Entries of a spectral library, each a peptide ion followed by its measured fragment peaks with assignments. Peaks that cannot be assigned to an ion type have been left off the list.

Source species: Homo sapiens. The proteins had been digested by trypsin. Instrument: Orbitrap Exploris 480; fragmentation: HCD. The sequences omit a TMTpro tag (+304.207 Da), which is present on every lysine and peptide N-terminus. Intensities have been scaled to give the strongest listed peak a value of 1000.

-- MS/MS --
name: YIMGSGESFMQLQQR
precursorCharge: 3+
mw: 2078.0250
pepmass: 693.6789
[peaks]
112.087:84 Imm-R-17
120.081:1000 Imm-F
136.076:754 Imm-Y
158.093:114 y1-17
175.119:503 y1
286.152:120 y2-17
303.178:141 y2
305.215:609 cleaved tag
431.236:117 y3
440.283:119 a1
468.278:408 b1
544.320:221 y4
581.362:604 b2
655.355:84 y5-17
672.380:222 y5
712.402:249 b3
769.424:115 b4
803.419:252 y6
856.456:115 b5
913.480:105 b6
950.486:131 y7
1037.520:113 y8
1111.546:102 b8-18
Chance of being right: 99%

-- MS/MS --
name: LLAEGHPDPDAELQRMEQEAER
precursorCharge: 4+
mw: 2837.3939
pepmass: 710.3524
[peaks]
110.071:1000 Imm-H
112.087:27 Imm-R-17
158.093:31 y1-17
167.093:108 internal GH-28
173.092:16 internal AE-28
175.119:236 y1
185.092:94 internal PD-28
195.088:50 internal GH
201.087:42 internal AE
213.087:116 internal PD
258.108:15 internal EQ
284.124:40 internal PDA
305.215:59 cleaved tag
328.114:18 internal DPD
375.199:64 y3
390.304:55 a1
413.167:38 internal PDAE
418.299:176 b1
463.275:21 b6^2
503.388:15 a2
531.383:155 b2
569.315:49 b8^2
602.420:146 b3
632.300:53 y5
645.317:42 y10^2
675.356:15 b10^2
703.469:21 a4
731.463:149 b4
745.358:287 y12^2
761.343:34 y6
788.484:296 b5
802.870:37 y13^2
842.391:20 y14-18^2
842.887:35 y14-17^2
851.397:594 y14^2
892.383:63 y7
897.547:35 a6
908.911:23 y15^2
925.543:24 b6
957.437:128 y16^2
1031.459:32 y8-17
1054.476:15 y18^2
1159.516:33 y9-17
1272.601:27 y10-17
Chance of being right: 99%